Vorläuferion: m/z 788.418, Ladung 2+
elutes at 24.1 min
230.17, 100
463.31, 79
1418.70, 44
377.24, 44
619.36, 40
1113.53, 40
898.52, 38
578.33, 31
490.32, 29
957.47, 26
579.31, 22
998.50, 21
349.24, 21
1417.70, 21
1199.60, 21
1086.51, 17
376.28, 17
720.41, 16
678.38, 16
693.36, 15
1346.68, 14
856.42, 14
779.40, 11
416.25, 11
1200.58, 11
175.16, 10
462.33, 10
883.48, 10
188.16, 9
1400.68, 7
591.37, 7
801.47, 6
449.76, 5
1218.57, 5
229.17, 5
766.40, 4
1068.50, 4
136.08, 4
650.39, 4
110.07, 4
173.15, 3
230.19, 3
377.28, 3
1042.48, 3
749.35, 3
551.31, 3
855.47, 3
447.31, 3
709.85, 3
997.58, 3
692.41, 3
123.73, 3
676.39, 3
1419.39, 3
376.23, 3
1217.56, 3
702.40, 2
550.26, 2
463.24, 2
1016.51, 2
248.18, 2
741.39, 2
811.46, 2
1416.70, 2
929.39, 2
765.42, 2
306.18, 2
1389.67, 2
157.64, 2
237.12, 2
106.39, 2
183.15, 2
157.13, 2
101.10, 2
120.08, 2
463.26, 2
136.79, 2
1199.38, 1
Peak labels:
376.28: y1
463.31: y2
578.33: y3
693.36: y4
856.42: y5
957.47: y6
1086.51: y7
1199.60: y8
377.24: b1
490.32: b2
619.36: b3
720.41: b4
883.48: b5
998.50: b6
1113.53: b7
1068.50: y7-H2O
702.40: b4-H2O
349.24: a1
462.33: a2
591.37: a3
692.41: a4
779.40: precursor-H2O^2
120.08: immonium F
136.08: immonium Y
230.17: whole tag
Call: [+229.1629]-FLETYDDSK[+229.1629]
Confidence: 99%
Mods: a TMT 6/10/11-plex tag on the N-terminus and a TMT 6/10/11-plex tag on K9
Calculated mass: 1574.8234 Da
Explained intensity: 65%
Cleavages seen: 8 of 8
From protein: Sodium/potassium-transporting ATPase subunit beta-3 (ATP1B3, P33879)
Organism: Gallus gallus
Neutral mass: 1574.821 Da

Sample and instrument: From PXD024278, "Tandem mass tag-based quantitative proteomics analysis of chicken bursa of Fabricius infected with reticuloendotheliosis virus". Source organism: Gallus gallus. The sample: strain: specific-pathogen-free chicken; material: bursa of Fabricius; fraction: 5. The digesting enzyme was trypsin. Instrument and fragmentation method: Q Exactive Plus, HCD.